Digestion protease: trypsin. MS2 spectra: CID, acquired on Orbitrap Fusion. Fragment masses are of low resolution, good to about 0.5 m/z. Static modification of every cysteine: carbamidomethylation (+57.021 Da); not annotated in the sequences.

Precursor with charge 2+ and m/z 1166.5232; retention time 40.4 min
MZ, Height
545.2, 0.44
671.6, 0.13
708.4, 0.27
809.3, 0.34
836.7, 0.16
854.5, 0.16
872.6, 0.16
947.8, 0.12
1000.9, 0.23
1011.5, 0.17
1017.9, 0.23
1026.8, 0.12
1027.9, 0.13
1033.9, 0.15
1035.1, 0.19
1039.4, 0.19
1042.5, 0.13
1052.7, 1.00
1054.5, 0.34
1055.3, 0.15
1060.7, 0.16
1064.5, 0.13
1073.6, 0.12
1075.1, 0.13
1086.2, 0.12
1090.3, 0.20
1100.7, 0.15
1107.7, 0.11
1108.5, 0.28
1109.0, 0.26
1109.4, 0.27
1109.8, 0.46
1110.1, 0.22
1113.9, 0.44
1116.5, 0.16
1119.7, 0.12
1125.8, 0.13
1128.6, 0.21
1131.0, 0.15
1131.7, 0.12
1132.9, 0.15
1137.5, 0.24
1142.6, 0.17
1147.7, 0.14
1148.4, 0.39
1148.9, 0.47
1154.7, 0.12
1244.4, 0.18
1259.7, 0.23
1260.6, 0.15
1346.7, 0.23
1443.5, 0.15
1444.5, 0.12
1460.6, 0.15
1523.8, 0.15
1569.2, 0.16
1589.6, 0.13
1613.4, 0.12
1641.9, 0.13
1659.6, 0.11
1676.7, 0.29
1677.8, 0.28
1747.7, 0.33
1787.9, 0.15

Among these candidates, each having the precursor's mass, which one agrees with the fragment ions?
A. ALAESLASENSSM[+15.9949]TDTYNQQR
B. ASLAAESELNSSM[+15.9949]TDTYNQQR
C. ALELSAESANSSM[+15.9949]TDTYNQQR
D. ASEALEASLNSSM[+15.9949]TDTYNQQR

Choice A, ALAESLASENSSM[+15.9949]TDTYNQQR.

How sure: very strong, 99%
Ions assigned: 545.2 is y4, 708.4 is y5, 809.3 is y6, 1259.7 is y10, 1346.7 is y11, 1460.6 is y12, 1589.6 is y13, 1676.7 is y14, 1747.7 is y15, 1131.0 is y20++, 872.6 is b9, 1073.6 is b11, 1523.8 is b15, 1787.9 is b17, 1443.5 is y12-NH3, 1659.6 is y14-NH3, 854.5 is b9-H2O, 1142.6 is b12-H2O, 1260.6 is y10 isotope, 1444.5 is y12-NH3 isotope, 1677.8 is y14 isotope